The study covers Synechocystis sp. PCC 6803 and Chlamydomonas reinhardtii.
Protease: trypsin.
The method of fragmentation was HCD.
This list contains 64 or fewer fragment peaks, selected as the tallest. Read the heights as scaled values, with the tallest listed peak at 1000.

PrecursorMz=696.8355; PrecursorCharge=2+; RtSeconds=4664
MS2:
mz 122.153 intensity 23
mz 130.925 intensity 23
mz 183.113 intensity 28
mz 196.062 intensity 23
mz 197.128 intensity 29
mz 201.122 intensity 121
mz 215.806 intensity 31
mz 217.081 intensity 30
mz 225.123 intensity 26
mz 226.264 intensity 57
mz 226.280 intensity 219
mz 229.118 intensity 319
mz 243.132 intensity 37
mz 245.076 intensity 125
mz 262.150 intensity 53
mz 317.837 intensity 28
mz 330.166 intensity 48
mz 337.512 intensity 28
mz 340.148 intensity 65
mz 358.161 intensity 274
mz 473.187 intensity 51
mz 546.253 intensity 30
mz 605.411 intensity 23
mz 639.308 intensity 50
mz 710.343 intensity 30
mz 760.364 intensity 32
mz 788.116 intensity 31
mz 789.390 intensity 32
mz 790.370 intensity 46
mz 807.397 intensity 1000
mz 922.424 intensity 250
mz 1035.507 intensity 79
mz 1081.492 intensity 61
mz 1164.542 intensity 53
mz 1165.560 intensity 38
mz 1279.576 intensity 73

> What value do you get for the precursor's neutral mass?
By the relation M = (m/z − 1.00728) × 2, M is 1391.656 Da.

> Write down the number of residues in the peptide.
12 amino acid residues.

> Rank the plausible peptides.
IDELDPATFESR - 99%

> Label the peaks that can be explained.
| m/z | ion |
|---|---|
| 201.122 | a2 |
| 217.081 | internal ES |
| 225.123 | internal EL-H2O |
| 229.118 | b2 |
| 243.132 | internal EL |
| 245.076 | internal DE |
| 262.150 | y2 |
| 330.166 | a3 |
| 340.148 | b3-H2O |
| 358.161 | b3 |
| 473.187 | internal DELD |
| 546.253 | internal PATFE |
| 639.308 | y5 |
| 710.343 | y6 |
| 789.390 | y7-H2O |
| 790.370 | y7-NH3 |
| 807.397 | y7 |
| 922.424 | y8 |
| 1035.507 | y9 |
| 1164.542 | y10 |
| 1279.576 | y11 |

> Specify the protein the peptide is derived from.
ABC transporter domain-containing protein (CHLRE_11g467781v5, A0A2K3D802, Chlamydomonas reinhardtii), residues 179 to 190.

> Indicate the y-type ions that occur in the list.
y2, y5, y6, y7, y8, y9, y10 and y11.

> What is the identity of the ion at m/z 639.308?
The peak at m/z 639.308 belongs to y5, i.e. the last 5 residues (TFESR), charge 1+.